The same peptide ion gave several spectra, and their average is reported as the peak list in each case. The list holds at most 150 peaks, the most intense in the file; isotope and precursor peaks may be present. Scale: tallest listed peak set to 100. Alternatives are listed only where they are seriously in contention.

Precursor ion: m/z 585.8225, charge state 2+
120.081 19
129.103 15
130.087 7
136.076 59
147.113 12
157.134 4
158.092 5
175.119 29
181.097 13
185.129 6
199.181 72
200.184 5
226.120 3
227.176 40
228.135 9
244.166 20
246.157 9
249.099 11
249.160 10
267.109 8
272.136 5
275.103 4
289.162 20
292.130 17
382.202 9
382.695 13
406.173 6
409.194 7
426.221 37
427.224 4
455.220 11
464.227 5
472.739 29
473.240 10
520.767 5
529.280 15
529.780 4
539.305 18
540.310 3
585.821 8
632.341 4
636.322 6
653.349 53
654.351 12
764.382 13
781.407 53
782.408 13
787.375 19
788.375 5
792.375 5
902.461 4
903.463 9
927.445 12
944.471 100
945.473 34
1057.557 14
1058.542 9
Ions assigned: 944.471 -> y7, 199.181 -> a2, 136.076 -> imm(Y), 653.349 -> y5, 781.407 -> y6, 227.176 -> b2, 426.221 -> y3, 945.473 -> y7 isotope, 472.739 -> y7++, 175.119 -> y1, 289.162 -> y2, 539.305 -> y4, 292.130 -> YQ internal, 529.280 -> y8++, 1057.557 -> y8, 764.382 -> y6-NH3, 782.408 -> y6 isotope, 382.695 -> y6-NH3++, 927.445 -> y7-NH3, 654.351 -> y5 isotope, 473.240 -> y7++ isotope, 1058.542 -> y8 isotope, 228.135 -> NI internal, 585.821 -> precursor++, 409.194 -> y3-NH3, 406.173 -> YQN internal, 636.322 -> y5-NH3, 520.767 -> y8-NH3++, 200.184 -> a2 isotope, 464.227 -> y7-NH3++, 158.092 -> y1-NH3, 272.136 -> y2-NH3, 427.224 -> y3 isotope, 529.780 -> y8++ isotope, 632.341 -> b5, 540.310 -> y4 isotope
Candidates:
* ILYQNIHNR 99%
Mods: none | Monoisotopic mass: 1169.6305 Da

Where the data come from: Biological source: Escherichia coli. The method of fragmentation was HCD.